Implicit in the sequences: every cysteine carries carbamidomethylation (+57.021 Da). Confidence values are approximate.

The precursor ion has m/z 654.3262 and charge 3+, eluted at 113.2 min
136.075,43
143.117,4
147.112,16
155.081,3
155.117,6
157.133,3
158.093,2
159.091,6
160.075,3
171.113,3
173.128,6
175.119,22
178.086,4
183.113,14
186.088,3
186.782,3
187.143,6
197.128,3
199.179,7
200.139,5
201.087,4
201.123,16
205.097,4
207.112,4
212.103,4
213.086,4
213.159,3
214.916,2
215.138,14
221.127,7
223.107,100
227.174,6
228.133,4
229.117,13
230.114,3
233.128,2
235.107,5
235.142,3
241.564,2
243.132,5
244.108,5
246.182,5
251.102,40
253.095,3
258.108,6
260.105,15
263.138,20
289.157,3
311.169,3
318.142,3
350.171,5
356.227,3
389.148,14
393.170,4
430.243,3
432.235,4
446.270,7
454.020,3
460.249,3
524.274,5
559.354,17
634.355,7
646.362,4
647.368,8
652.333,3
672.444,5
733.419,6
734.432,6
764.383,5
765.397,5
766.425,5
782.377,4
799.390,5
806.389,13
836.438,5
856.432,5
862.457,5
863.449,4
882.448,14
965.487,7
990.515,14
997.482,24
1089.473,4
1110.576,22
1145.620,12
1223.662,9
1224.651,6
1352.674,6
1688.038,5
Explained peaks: a2+ at 223.11, imm. Y at 136.08, b2+ at 251.10, y8+ at 997.48, y9+ at 1110.58, int YV at 263.14, int LD-CO at 201.12, y1+ at 147.11, int MQ at 260.11, int MQE at 389.15, int EL-CO at 215.14, y7+ at 882.45, y13++ at 806.39, int LD at 229.12, y10+ at 1223.66, y5-H2O+ at 634.36, int LL-CO at 199.18, int LL at 227.17, y11+ at 1352.67, int QE at 258.11, y6-NH3+ at 764.38, y4+ at 524.27, y2+ at 246.18, b3+ at 350.17, int EL at 243.13, int YV-CO at 235.14, int QE-CO at 230.11
First choice: SYVMQELLDTEKDYVK, very strong
Modifications: none; Chemical formula: C87H137N19O30S; Theoretical neutral mass: 1959.9499 Da; Precursor error: +3.5 ppm; Intensity explained: 58%; Protein: TRIO (MEDL_15684, A0A8S3QWA5); Residues: 295-310

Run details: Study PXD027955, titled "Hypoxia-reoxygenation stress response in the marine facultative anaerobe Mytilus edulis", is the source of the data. Derived from Mytilus edulis. Recorded for this sample: material: digestive gland mitochondria; extract: phosphoprotein enrichment; treatment: hypoxia-reoxygenation (10 min anoxia, 15 min reoxygenation). Digestion was done with trypsin. Spectrometer: Q Exactive.